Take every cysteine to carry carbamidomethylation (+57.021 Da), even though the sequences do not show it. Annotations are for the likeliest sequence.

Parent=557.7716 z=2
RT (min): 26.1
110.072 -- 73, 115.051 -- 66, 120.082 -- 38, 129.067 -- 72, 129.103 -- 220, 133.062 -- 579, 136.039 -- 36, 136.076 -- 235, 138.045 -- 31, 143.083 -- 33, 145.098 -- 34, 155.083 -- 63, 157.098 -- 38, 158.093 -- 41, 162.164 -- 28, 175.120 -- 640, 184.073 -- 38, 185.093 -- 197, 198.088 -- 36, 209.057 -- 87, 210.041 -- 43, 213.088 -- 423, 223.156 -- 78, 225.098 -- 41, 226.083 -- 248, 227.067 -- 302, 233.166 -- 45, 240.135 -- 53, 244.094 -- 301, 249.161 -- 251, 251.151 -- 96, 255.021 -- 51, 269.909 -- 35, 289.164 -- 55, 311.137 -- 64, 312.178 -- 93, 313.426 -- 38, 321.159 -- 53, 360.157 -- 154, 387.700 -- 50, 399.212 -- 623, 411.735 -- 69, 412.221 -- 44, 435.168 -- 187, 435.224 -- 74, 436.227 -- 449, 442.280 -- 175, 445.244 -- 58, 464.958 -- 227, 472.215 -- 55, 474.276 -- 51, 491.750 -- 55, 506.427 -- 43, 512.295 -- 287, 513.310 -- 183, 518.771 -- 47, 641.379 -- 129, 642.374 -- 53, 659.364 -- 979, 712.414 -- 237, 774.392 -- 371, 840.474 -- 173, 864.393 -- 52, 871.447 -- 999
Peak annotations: 175.120 -> y1+ +R; 312.178 -> y2+ +H; 399.212 -> y3+ +S; 512.295 -> y4+ +I; 659.364 -> y5+ +F; 774.392 -> y6+ +D; 387.700 -> y6++; 871.447 -> y7+ +P; 436.227 -> y7++; 244.094 -> b2+ +DQ; 158.093 -> y1-NH3+; 226.083 -> b2-H2O+; 227.067 -> b2-NH3+; 185.093 -> int(PD-CO); 213.088 -> int(PD); 225.098 -> int(SH); 360.157 -> int(PDF); 110.072 -> imm(H); 120.082 -> imm(F)
What it could be: {"DQPDFISHR": 0.99}
PTMs: none
Molecular formula: C48H71N15O16
Bond coverage: 7 of 8
From protein: DmX-like protein 2 (DMXL2, Q8TDJ6)
Precursor neutral mass: 1113.529 Da

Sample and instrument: This sample is of Homo sapiens origin. Cleavage enzyme: trypsin. Note that fragmentation was by HCD.